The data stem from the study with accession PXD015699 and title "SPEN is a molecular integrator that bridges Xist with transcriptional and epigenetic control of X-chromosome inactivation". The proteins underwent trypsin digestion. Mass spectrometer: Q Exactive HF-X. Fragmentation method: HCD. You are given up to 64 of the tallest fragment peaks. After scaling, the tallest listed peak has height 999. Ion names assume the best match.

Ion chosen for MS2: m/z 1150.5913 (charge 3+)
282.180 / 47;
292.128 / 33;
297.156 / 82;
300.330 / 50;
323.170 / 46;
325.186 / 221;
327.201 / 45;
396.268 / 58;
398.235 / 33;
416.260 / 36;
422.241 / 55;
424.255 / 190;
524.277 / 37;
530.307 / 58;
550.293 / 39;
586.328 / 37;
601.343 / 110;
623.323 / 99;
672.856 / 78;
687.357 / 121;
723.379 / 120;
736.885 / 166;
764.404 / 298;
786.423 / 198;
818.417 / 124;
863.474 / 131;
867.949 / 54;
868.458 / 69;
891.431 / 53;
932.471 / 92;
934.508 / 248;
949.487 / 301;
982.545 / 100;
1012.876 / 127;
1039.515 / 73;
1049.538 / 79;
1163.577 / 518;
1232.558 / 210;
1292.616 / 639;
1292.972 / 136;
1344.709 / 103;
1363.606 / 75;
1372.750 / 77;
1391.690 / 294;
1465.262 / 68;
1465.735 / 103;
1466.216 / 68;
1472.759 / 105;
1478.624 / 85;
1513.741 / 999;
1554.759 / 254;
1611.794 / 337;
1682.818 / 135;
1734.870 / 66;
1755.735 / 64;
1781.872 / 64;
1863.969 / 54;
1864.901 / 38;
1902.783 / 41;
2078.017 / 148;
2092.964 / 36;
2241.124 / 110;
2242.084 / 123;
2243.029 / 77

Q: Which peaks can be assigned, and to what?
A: 416.260 -> y4, 530.307 -> y5, 601.343 -> y6, 764.404 -> y7, 863.474 -> y8, 934.508 -> y9, 1049.538 -> y10, 1163.577 -> y12, 1292.616 -> y13, 1391.690 -> y14, 1554.759 -> y15, 1682.818 -> y16, 1781.872 -> y17, 891.431 -> y17++, 2078.017 -> y20, 1039.515 -> y20++, 2241.124 -> y21, 1465.262 -> y27++, 1513.741 -> y28++, 1611.794 -> y30++, 325.186 -> b3, 424.255 -> b4, 1372.750 -> b12, 687.357 -> y14-H2O++, 292.128 -> QY internal, 297.156 -> PAQ internal, 323.170 -> PPQ internal, 422.241 -> QPVP internal

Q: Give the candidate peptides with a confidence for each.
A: VQPVPPQVQHVYPAQVQYVEGGDAVYANGAIR, confident, 99%

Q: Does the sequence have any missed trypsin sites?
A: None.

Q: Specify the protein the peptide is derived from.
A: DNA-binding protein RFX2 (Rfx2, P48379), residues 52 to 83.